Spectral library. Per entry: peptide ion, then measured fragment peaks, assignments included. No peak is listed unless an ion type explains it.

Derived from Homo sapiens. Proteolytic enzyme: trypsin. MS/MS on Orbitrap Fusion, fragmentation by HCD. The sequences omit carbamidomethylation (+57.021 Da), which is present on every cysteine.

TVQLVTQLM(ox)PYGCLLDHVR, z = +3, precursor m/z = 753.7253
136.075 -> I=14 "imm(Y)"
173.128 -> I=431 "a2"
175.119 -> I=59 "y1"
183.112 -> I=10 "b2-H2O"
201.123 -> I=159 "b2"
214.155 -> I=86 "internal QL-CO"
228.134 -> I=31 "internal VQ"
230.114 -> I=109 "internal TQ"
242.150 -> I=99 "internal QL"
261.126 -> I=62 "internal LM(ox)"
274.187 -> I=18 "y2"
311.170 -> I=60 "b3-H2O"
325.187 -> I=17 "internal TQL-H2O"
329.182 -> I=309 "b3"
341.218 -> I=70 "internal VQL"
343.197 -> I=98 "internal TQL"
389.184 -> I=15 "internal QLM(ox)"
411.246 -> I=199 "y3"
414.269 -> I=11 "a4"
424.254 -> I=44 "b4-H2O"
425.237 -> I=19 "b4-NH3"
442.265 -> I=126 "b4"
478.174 -> I=16 "internal PYGC"
490.231 -> I=61 "internal TQLM(ox)"
523.323 -> I=19 "b5-H2O"
526.273 -> I=73 "y4"
541.335 -> I=33 "b5"
566.783 -> I=38 "y9^2"
615.307 -> I=154 "y10^2"
639.355 -> I=57 "y5"
656.825 -> I=49 "y11-CH4SO^2"
688.823 -> I=78 "y11^2"
745.367 -> I=43 "y12^2"
800.890 -> I=74 "y13-NH3^2"
827.918 -> I=72 "y14-CH4SO^2"
859.919 -> I=56 "y14^2"
860.419 -> I=79 "y14^2 13C"
877.455 -> I=67 "y15-CH4SO^2"
900.944 -> I=15 "y15-NH3^2"
909.457 -> I=32 "y15^2"
912.471 -> I=63 "y7"
933.999 -> I=40 "y16-CH4SO^2"
965.994 -> I=13 "y16^2"
969.494 -> I=212 "y8"
1021.518 -> I=41 "y17-NH3^2"
1132.556 -> I=97 "y9"
1211.599 -> I=17 "y10-H2O"
1229.609 -> I=999 "y10"
1312.644 -> I=113 "y11-CH4SO"
1376.645 -> I=123 "y11"
1425.735 -> I=59 "y12-CH4SO"
1489.724 -> I=40 "y12"
1490.731 -> I=44 "y12 13C"
Estimated confidence: secure, 99%

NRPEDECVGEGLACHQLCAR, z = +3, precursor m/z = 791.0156
110.071 -> I=139 "imm(H)"
133.042 -> I=164 "imm(C(cam))"
175.118 -> I=64 "y1"
187.071 -> I=64 "internal GE"
244.091 -> I=166 "internal GEG"
246.155 -> I=62 "y2"
254.124 -> I=131 "b2-NH3"
271.150 -> I=195 "b2"
286.139 -> I=48 "internal VGE"
371.162 -> I=49 "b6^2"
392.697 -> I=290 "y6^2"
406.185 -> I=178 "y3"
451.175 -> I=71 "b7^2"
464.200 -> I=48 "y7-NH3^2"
472.712 -> I=151 "y7^2"
497.246 -> I=78 "b4"
500.711 -> I=53 "b8^2"
508.231 -> I=208 "y8^2"
519.271 -> I=423 "y4"
529.219 -> I=100 "b9^2"
564.772 -> I=72 "y9^2"
593.283 -> I=320 "y10^2"
612.272 -> I=374 "b5"
622.258 -> I=269 "b11^2"
630.300 -> I=54 "y5-NH3"
647.328 -> I=653 "y5"
686.314 -> I=217 "y12^2"
735.848 -> I=56 "y13^2"
741.315 -> I=256 "b6"
784.387 -> I=693 "y6"
785.338 -> I=189 "precursor-NH3^3"
785.674 -> I=387 "precursor-NH3^3 13C"
862.862 -> I=83 "b15^2"
863.359 -> I=146 "b15^2 13C"
871.375 -> I=51 "y15-H2O^2"
871.872 -> I=59 "y15-NH3^2"
901.345 -> I=585 "b7"
926.887 -> I=186 "b16^2"
944.417 -> I=930 "y7"
972.419 -> I=210 "a8"
1000.413 -> I=426 "b8"
1015.454 -> I=999 "y8"
1050.946 -> I=52 "y18^2"
1057.437 -> I=297 "b9"
1128.536 -> I=67 "y9"
1158.483 -> I=59 "a10"
1185.559 -> I=425 "y10"
1186.479 -> I=323 "b10"
1243.496 -> I=765 "b11"
1314.602 -> I=73 "y11"
1328.580 -> I=146 "a12"
1356.581 -> I=236 "b12"
1371.622 -> I=485 "y12"
1399.625 -> I=143 "a13"
1427.624 -> I=241 "b13"
1559.644 -> I=52 "a14"
1587.648 -> I=178 "b14"
Estimated confidence: secure, 99%